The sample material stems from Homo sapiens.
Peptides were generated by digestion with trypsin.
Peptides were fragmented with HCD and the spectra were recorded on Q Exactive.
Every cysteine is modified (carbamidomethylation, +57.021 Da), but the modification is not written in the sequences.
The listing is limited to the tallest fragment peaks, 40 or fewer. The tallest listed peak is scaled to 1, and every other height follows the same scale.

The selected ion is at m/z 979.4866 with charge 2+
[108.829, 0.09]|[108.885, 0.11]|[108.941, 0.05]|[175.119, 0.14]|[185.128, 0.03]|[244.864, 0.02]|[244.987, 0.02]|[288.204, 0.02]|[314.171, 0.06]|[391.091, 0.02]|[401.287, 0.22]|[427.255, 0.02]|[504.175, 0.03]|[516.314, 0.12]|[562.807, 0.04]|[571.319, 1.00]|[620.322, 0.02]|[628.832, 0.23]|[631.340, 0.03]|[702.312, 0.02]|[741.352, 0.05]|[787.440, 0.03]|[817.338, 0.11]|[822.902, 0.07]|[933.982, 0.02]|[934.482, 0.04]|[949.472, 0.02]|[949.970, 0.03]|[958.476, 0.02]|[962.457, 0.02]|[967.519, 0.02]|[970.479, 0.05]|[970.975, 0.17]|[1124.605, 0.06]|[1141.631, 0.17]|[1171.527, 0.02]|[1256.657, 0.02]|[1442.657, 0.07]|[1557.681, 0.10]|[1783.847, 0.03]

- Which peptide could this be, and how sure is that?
  IAELCDDPKERDDILR
Confidence: 99%

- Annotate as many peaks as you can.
  - y9^2, 571.319
- y10^2, 628.832
- y3, 401.287
- y9, 1141.631
- p-NH3^2, 970.975
- y1, 175.119
- y4, 516.314
- b7, 817.338
- b13, 1557.681
- y13^2, 822.902
- b12, 1442.657
- b3, 314.171
- y9-NH3, 1124.605
- p-H2O^2, 970.479
- PKERDD internal, 741.352
- y9-NH3^2, 562.807
- y6, 787.440
- b15, 1783.847
- b2, 185.128
- LCDD internal, 504.175
- y5, 631.340
- CDD internal, 391.091
- b6, 702.312
- b10, 1171.527
- y2, 288.204
- b4, 427.255
- y10-NH3^2, 620.322
- y10, 1256.657

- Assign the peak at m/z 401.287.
  m/z 401.287 is labelled y3, which refers to the last 3 residues (ILR), charge 1+.

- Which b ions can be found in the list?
  b2, b3, b4, b6, b7, b10, b12, b13 and b15.